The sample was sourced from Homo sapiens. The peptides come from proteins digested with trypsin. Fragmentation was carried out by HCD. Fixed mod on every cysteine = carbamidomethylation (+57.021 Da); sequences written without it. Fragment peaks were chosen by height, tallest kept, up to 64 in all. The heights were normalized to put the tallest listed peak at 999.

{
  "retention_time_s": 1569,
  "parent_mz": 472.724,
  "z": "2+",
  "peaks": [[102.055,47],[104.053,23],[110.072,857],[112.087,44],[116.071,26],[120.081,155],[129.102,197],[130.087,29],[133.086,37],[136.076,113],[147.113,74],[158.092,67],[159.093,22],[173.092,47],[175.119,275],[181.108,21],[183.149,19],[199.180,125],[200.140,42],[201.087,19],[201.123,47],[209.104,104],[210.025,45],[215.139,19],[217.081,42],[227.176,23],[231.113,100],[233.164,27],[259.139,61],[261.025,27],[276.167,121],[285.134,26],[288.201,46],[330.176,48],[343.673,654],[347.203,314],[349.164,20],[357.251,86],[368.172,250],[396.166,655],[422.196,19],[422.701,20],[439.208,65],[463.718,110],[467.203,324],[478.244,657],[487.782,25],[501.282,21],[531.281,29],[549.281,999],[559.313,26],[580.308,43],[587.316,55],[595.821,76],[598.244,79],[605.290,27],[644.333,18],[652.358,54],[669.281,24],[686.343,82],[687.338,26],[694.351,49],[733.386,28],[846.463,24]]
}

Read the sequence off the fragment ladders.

Precursor: m/z 472.724; charge: 2+; neutral mass: 943.433 Da.

y series, read from the C-terminus, starting from water plus a proton (19.018):
y1 175.119: +156.101 = R
y2 276.167: +101.048 = T
y3 347.203: +71.036 = A
y4 478.244: +131.041 = M
y5 549.281: +71.037 = A
y6 686.343: +137.062 = H
Between the last y ion and the whole peptide (MH+): 258.10 = a gap consistent with E + E

b fragments, read from the N-terminus, starting with one proton (1.007):
b? 396.166: +395.159 = unidentified residues
b? 467.203: +71.037 = A
b? 598.244: +131.041 = M
b? 669.281: +71.037 = A
The gap from the last b ion to the whole peptide (MH+, less water) is 257.15, which corresponds to a gap that could be E + K, or R + T

Result: [258.10 Da]HAMATR, incomplete where a mass is shown.

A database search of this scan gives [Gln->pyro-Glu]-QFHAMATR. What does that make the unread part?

258.10 = [Gln->pyro-Glu]-QF (calculated 258.100)
Peptide mass: 943.433 Da (calculated).

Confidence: 0.99
Assigned peaks: 104.05 -> immonium M; 110.07 -> immonium H; 112.09 -> immonium R-NH3; 120.08 -> immonium F; 158.09 -> y1-NH3; 173.09 -> int(AT); 175.12 -> y1; 181.11 -> int(HA-CO); 209.10 -> int(HA); 231.11 -> a2; 259.14 -> y2-NH3; 276.17 -> y2; 285.13 -> int(FH); 330.18 -> y3-NH3; 343.67 -> y6 2+; 347.20 -> y3; 368.17 -> a3; 396.17 -> b3; 439.21 -> a4; 463.72 -> precursor-H2O 2+; 467.20 -> b4; 478.24 -> y4; 549.28 -> y5; 598.24 -> b5; 669.28 -> b6; 686.34 -> y6